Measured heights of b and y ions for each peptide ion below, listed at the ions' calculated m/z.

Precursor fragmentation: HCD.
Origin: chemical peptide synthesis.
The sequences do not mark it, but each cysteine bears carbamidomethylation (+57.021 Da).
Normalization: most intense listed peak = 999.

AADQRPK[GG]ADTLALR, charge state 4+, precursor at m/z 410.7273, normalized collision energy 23
143.081 ... 140 [b2]
175.119 ... 70 [y1]
180.124 ... 40 [y3++]
236.666 ... 30 [y4++]
258.108 ... 50 [b3]
271.638 ... 20 [b5++]
287.190 ... 20 [y5++]
288.203 ... 210 [y2]
359.240 ... 999 [y3]
390.195 ... 30 [b10+++]
427.890 ... 10 [b11+++]
441.233 ... 10 [b7++]
461.600 ... 40 [y11+++]
472.324 ... 130 [y4]
476.752 ... 10 [b8++]
499.943 ... 150 [y12+++]
523.622 ... 130 [y13+++]
534.265 ... 40 [b9++]
542.268 ... 50 [b5]
549.817 ... 60 [y9++]
573.372 ... 60 [y5]
584.789 ... 210 [b10++]
627.867 ... 50 [y10++]
641.331 ... 40 [b11++]
688.399 ... 30 [y6]
691.897 ... 20 [y11++]
749.410 ... 10 [y12++]
759.436 ... 20 [y7]

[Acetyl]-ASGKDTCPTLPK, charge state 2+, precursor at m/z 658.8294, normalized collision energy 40
147.113 ... 340 [y1]
201.087 ... 40 [b2]
244.166 ... 999 [y2]
357.250 ... 60 [y3]
386.203 ... 10 [b4]
501.230 ... 120 [b5]
530.279 ... 10 [y9++]
555.350 ... 70 [y5]
602.278 ... 60 [b6]
715.381 ... 20 [y6]
762.309 ... 70 [b7]
816.428 ... 30 [y7]
931.455 ... 40 [y8]

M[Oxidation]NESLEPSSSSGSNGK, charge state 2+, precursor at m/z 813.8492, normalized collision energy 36
147.113 ... 10 [y1]
204.134 ... 80 [y2]
262.086 ... 539 [b2]
318.177 ... 100 [y3]
391.128 ... 380 [b3]
405.209 ... 100 [y4]
454.209 ... 20 [y10++]
462.231 ... 180 [y5]
478.160 ... 120 [b4]
549.263 ... 200 [y6]
591.244 ... 30 [b5]
636.295 ... 140 [y7]
720.287 ... 20 [b6]
723.327 ... 160 [y8]
810.359 ... 110 [y9]
907.412 ... 999 [y10]
1036.454 ... 140 [y11]
1149.538 ... 70 [y12]
1236.570 ... 90 [y13]
1365.613 ... 30 [y14]

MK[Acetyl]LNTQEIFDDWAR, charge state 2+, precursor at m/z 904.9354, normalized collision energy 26
175.119 ... 60 [y1]
246.156 ... 90 [y2]
302.153 ... 999 [b2]
415.237 ... 450 [b3]
432.235 ... 170 [y3]
529.280 ... 120 [b4]
547.262 ... 140 [y4]
630.328 ... 90 [b5]
662.289 ... 190 [y5]
754.362 ... 40 [y12++]
758.387 ... 50 [b6]
809.358 ... 480 [y6]
839.415 ... 80 [y13++]
887.429 ... 160 [b7]
922.442 ... 320 [y7]
1000.513 ... 60 [b8]
1051.484 ... 350 [y8]
1147.582 ... 10 [b9]
1179.543 ... 310 [y9]
1262.609 ... 30 [b10]
1280.591 ... 350 [y10]
1377.635 ... 130 [b11]
1394.634 ... 629 [y11]
1507.718 ... 689 [y12]

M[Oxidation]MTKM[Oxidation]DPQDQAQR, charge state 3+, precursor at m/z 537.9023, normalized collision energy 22
175.119 ... 70 [y1]
279.083 ... 160 [b2]
303.178 ... 70 [y2]
309.154 ... 60 [y5++]
373.183 ... 10 [y6++]
374.215 ... 200 [y3]
380.131 ... 40 [b3]
385.648 ... 140 [b6++]
421.709 ... 999 [y7++]
434.174 ... 50 [b7++]
479.223 ... 10 [y8++]
498.203 ... 300 [b8++]
502.273 ... 230 [y4]
508.226 ... 10 [b4]
555.717 ... 220 [b9++]
616.788 ... 100 [y10++]
617.300 ... 579 [y5]
619.746 ... 100 [b10++]
655.261 ... 90 [b5]
667.312 ... 599 [y11++]
719.294 ... 40 [b12++]
732.832 ... 120 [y12++]
745.359 ... 60 [y6]
770.288 ... 509 [b6]
842.411 ... 120 [y7]
995.399 ... 10 [b8]